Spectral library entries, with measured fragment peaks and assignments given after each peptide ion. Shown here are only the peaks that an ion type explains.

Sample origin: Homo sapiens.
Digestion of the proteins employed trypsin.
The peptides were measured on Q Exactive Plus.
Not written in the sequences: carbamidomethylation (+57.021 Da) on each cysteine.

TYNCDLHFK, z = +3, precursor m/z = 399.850
[120.081, 73] "immonium F"
[130.085, 84] "y1-NH3+"
[133.042, 49] "immonium C(cam)"
[136.075, 788] "immonium Y"
[147.112, 153] "y1+"
[237.123, 1000] "a2+"
[251.150, 100] "int(LH)"
[257.140, 24] "int(HF-CO)"
[265.116, 36] "b2+"
[272.666, 45] "y4++"
[275.080, 105] "int(NC)"
[276.172, 31] "y2-H2O+"
[278.113, 37] "int(YN)"
[285.134, 135] "int(HF)"
[294.180, 256] "y2+"
[366.177, 147] "int(DLH)"
[401.681, 38] "y6-NH3++"
[410.193, 110] "y6++"
[431.240, 220] "y3+"
[526.207, 59] "int(CDLH)"
[544.323, 117] "y4+"
[659.352, 233] "y5+"
[819.378, 199] "y6+"
ID confidence: very high

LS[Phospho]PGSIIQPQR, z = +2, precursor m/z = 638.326
[175.118, 151] "y1+"
[242.112, 57] "int(PGS)"
[400.229, 756] "y3+"
[498.285, 71] "y9++"
[528.288, 374] "y4+"
[589.337, 87] "parent-H3PO4++"
[641.372, 1000] "y5+"
[754.454, 163] "y6+"
[841.485, 252] "y7+"
[898.511, 651] "y8+"
ID confidence: very high